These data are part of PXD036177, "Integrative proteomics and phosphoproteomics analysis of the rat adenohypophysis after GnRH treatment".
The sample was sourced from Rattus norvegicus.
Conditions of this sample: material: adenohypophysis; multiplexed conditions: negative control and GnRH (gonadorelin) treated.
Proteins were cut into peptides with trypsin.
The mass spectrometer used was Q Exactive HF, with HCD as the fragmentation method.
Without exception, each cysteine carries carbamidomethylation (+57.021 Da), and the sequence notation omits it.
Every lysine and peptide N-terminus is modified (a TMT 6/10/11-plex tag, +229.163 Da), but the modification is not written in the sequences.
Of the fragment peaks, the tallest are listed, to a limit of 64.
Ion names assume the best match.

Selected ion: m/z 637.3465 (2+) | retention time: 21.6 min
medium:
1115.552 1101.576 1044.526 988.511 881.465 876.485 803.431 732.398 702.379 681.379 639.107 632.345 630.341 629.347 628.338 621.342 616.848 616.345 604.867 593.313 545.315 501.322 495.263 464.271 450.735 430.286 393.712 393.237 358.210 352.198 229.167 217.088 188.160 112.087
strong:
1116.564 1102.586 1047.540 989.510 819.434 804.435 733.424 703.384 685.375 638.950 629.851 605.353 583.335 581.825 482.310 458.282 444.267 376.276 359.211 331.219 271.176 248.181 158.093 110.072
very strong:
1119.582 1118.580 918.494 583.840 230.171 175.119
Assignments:
230.17 cleaved tag
376.28 y(1)
393.24 b(1)
464.27 b(2)
593.31 b(3)
628.34 prec-18^2
681.38 y(4)
881.47 y(6)
Ranking:
1. YAESSMK (prob. 90%)
PTMs: only the fixed ones; Error: -0.4 ppm; Intensity explained: 13%; Cleavages seen: 4 of 6; From protein: Rab-like protein 6 (Rabl6, A6JT87); Position in protein: 209-215; Organism: Rattus norvegicus; Precursor neutral mass: 1272.678 Da